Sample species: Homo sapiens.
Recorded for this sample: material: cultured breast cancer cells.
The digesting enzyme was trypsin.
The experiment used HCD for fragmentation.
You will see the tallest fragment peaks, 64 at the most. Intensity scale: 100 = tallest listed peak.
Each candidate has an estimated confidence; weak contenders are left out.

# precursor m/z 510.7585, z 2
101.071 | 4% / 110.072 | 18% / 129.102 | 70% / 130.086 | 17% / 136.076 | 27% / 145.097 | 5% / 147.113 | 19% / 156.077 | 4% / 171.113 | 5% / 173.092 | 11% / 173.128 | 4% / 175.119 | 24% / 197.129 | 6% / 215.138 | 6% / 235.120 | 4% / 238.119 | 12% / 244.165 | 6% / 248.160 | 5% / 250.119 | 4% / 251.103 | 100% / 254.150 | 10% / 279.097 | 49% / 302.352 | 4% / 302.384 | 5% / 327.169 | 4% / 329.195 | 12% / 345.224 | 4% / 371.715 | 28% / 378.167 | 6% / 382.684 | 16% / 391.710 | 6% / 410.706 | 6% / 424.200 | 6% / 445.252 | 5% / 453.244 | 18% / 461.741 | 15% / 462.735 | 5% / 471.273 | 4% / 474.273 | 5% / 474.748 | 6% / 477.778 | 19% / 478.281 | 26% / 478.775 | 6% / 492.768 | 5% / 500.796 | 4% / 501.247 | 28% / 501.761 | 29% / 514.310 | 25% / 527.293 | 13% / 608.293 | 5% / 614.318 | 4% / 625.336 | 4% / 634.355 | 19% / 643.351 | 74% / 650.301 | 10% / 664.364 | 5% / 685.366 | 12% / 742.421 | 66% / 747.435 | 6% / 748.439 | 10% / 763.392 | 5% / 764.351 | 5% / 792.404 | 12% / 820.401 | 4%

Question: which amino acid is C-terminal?
Residue: lysine (K).

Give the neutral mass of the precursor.
It is 1019.502 Da, since (m/z − 1.00728) × 2 gives that value.

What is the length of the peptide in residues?
The peptide has 8 residues.

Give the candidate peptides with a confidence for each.
N(deam)YVENRPK
Match confidence: 99%
Alternative assignments: none

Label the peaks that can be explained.
129.102 y1-H2O
130.086 y1-NH3
136.076 imm. Y
147.113 y1
244.165 y2
251.103 a2
279.097 b2
371.715 y6++
378.167 b3
453.244 y7++
501.761 parent-H2O++
514.310 y4
625.336 y5-H2O
643.351 y5
742.421 y6

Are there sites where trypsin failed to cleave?
It has none.

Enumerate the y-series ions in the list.
y1, y2, y4, y5, y6 and y7.

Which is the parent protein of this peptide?
Mitogen-activated protein kinase 9 (MAPK9, P45984), residues 258 to 265; the same sequence is also encoded elsewhere (other genes: 1).